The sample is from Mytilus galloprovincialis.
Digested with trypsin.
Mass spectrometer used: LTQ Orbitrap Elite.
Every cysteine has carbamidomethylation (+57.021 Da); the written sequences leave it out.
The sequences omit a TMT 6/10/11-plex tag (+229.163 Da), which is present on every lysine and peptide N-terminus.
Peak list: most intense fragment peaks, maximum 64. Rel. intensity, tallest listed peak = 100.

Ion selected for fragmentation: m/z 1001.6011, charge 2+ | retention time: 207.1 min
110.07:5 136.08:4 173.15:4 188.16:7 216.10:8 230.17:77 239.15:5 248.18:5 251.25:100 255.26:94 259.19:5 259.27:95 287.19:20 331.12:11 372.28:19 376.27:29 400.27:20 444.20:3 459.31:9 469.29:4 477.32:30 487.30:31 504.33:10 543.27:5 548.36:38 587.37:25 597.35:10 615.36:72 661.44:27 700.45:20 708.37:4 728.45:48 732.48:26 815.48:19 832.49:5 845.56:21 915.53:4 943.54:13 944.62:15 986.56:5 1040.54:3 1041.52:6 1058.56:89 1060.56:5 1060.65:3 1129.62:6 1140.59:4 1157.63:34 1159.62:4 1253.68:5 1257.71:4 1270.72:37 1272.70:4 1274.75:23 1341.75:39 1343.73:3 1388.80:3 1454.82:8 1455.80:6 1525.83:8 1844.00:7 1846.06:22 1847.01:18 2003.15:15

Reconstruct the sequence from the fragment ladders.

Charge 2+ and m/z 1001.6011 put the neutral mass of the precursor at 2001.188 Da.

y series, read from the C-terminus, beginning at water plus a proton (19.018):
y1 376.27: +357.25 = K(+229.16)
y2 477.32: +101.05 = T
y3 548.36: +71.04 = A
y4 661.44: +113.08 = L/I
y5 732.48: +71.04 = A
y6 845.56: +113.08 = L/I
y7 944.62: +99.06 = V
y ion 1274.75: +330.13 = unidentified residues
Intact peptide (MH+) less the final y ion: 727.44 = unidentified residues

Here is the b series, read from the N-terminus and starting from a proton (1.007):
b1 287.19: +286.18 = G with the terminal +229.16
b2 400.27: +113.08 = L/I
b3 487.30: +87.03 = S
b4 615.36: +128.06 = Q
b5 728.45: +113.09 = L/I
b6 815.48: +87.03 = S
b7 943.54: +128.06 = Q
b8 1058.56: +115.02 = D
b9 1157.63: +99.07 = V
b10 1270.72: +113.09 = L/I
b11 1341.75: +71.03 = A

Match: GLSQISQDVLALATK, calculated mass 2001.188 Da. Telling L from I takes more than these masses.

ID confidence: high, 99%
Peak labels: 376.27 -> y1+ | 477.32 -> y2+ | 548.36 -> y3+ | 661.44 -> y4+ | 732.48 -> y5+ | 845.56 -> y6+ | 944.62 -> y7+ | 1274.75 -> y10+ | 287.19 -> b1+ | 400.27 -> b2+ | 487.30 -> b3+ | 615.36 -> b4+ | 728.45 -> b5+ | 815.48 -> b6+ | 943.54 -> b7+ | 1058.56 -> b8+ | 1157.63 -> b9+ | 1270.72 -> b10+ | 1341.75 -> b11+ | 1257.71 -> y10-NH3+ | 469.29 -> b3-H2O+ | 597.35 -> b4-H2O+ | 1253.68 -> b10-NH3+ | 259.19 -> a1+ | 372.28 -> a2+ | 459.31 -> a3+ | 587.37 -> a4+ | 700.45 -> a5+ | 216.10 -> internal SQ | 331.12 -> internal SQD | 444.20 -> internal ISQD | 230.17 -> tag ion